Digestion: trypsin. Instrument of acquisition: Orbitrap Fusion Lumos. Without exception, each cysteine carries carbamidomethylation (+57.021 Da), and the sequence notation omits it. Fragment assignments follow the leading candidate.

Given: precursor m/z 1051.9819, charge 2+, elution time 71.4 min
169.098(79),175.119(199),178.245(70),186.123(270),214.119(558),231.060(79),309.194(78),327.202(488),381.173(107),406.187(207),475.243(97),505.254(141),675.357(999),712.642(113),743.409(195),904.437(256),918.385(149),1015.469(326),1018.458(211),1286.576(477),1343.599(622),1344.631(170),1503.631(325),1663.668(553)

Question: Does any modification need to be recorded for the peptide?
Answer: Negative.

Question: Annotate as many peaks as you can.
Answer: {"175.119": "y1+ +R", "406.187": "y3+ +CA", "505.254": "y4+ +V", "675.357": "y6+ +GL", "904.437": "y9+ +GGD", "1018.458": "y10+ +N", "1286.576": "y13+ +PGN", "1343.599": "y14+ +G", "1503.631": "y15+ +C", "1663.668": "y16+ +C", "214.119": "b2+ +NV", "327.202": "b3+ +L", "309.194": "b3-H2O+", "186.123": "a2+"}

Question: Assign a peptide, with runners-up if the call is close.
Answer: NVLICCGPGNNGGDGLVCAR
Match confidence: 0.99

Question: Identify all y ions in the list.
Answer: y1, y3, y4, y6, y9, y10, y13, y14, y15 and y16.